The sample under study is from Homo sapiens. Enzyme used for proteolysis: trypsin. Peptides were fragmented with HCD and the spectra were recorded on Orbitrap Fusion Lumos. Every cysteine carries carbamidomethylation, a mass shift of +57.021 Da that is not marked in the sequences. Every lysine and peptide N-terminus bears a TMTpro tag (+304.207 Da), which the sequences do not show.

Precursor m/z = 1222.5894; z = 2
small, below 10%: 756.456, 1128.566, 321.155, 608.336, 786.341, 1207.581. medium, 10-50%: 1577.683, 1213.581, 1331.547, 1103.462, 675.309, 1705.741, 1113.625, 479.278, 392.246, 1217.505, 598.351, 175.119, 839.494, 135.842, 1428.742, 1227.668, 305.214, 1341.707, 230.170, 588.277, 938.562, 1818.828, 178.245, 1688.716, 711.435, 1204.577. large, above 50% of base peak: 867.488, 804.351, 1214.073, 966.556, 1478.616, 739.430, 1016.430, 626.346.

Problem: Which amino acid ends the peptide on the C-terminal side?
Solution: Arginine, symbol R.

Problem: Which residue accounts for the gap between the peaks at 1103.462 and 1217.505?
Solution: The gap amounts to 114.043; the matching residue is asparagine (N) at residue mass 114.043.

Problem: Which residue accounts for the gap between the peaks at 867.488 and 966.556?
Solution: That is a gap of 99.068, so it matches valine (V) (residue mass 99.068).

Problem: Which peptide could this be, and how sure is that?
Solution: SSFLQVFNNSPDESSYYR - 99%

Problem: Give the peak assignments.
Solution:
y1: 175.119
intact tag: 305.214
y2-17: 321.155
b1: 392.246
b2: 479.278
y4: 588.277
a3: 598.351
b3-18: 608.336
b3: 626.346
y5: 675.309
a4: 711.435
b4: 739.430
y6-18: 786.341
y6: 804.351
a5: 839.494
b5: 867.488
a6: 938.562
b6: 966.556
y8: 1016.430
y9: 1103.462
b7: 1113.625
p-18^2: 1213.581
p-17^2: 1214.073
y10: 1217.505
b8: 1227.668
y11: 1331.547
b9: 1341.707
b10: 1428.742
y12: 1478.616
y13: 1577.683
y14-17: 1688.716
y14: 1705.741
y15: 1818.828

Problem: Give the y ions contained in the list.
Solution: y1, y4, y5, y6, y8, y9, y10, y11, y12, y13, y14 and y15.